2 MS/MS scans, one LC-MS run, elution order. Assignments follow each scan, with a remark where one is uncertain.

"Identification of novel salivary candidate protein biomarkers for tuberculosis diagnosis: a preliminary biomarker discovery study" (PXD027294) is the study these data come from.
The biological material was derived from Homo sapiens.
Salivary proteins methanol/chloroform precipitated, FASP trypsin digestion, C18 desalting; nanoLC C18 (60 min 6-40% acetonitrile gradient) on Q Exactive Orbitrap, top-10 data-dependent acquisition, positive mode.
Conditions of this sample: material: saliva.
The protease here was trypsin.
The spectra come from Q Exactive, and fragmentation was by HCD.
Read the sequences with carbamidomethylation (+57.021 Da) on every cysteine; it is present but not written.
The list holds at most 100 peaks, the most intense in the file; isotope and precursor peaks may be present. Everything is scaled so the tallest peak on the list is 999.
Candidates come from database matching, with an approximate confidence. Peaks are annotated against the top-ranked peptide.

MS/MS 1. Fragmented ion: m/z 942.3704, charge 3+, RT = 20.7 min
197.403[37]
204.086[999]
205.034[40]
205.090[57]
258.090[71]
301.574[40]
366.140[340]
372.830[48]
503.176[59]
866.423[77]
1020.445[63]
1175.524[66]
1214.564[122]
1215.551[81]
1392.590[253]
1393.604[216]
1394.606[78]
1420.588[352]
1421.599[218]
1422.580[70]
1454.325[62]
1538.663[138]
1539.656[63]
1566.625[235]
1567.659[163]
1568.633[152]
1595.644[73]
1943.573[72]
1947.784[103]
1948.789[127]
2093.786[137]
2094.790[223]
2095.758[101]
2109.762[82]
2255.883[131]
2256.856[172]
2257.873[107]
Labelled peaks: no ion series assigned
Candidate peptides: unassigned
Neutral mass: 2824.089 Da

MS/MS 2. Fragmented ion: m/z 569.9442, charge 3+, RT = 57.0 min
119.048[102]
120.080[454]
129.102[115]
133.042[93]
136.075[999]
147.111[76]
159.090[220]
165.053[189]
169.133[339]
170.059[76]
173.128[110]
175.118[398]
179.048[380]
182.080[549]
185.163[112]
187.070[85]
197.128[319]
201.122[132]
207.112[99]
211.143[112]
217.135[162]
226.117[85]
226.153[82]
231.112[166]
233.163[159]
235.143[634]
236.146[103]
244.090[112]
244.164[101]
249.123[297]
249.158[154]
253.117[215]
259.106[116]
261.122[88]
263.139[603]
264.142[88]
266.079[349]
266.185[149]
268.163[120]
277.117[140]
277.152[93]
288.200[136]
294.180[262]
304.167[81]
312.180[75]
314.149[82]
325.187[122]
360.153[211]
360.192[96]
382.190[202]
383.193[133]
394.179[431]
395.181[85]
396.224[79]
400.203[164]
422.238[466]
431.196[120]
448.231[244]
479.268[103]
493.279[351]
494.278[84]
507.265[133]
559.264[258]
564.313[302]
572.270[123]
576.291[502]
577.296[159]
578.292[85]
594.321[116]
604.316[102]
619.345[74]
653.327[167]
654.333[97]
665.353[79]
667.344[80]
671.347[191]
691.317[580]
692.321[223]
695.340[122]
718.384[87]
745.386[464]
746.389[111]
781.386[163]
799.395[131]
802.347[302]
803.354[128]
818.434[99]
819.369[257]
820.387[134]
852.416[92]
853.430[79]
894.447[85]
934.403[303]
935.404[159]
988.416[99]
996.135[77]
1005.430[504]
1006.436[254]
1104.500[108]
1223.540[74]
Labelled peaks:
175.118  y1 +R
288.200  y2 +I
448.231  y3 +C
576.291  y4 +Q
691.317  y5 +D
819.369  y6 +Q
934.403  y7 +D
1005.430  y8 +A
1104.500  y9 +V
263.139  b2 +YV
394.179  b3 +M
507.265  b4 +L
604.316  b5 +P
559.264  y4-NH3
802.347  y6-NH3
988.416  y8-NH3
235.143  a2
479.268  a4
268.163  int PVA
383.193  int PVAD
133.042  immonium C(cam)
136.075  immonium Y
236.146  a2 isotope
264.142  b2 isotope
395.181  b3 isotope
577.296  y4 isotope
692.321  y5 isotope
803.354  y6-NH3 isotope
935.404  y7 isotope
1006.436  y8 isotope
Candidate peptides:
  YVMLPVADQDQCIR 99%
Modifications: only the fixed ones; Explained intensity: 42%; Backbone bonds with an ion: 12 of 13; Neutral mass: 1706.811 Da; Residues the ladder does not order: Y1-V2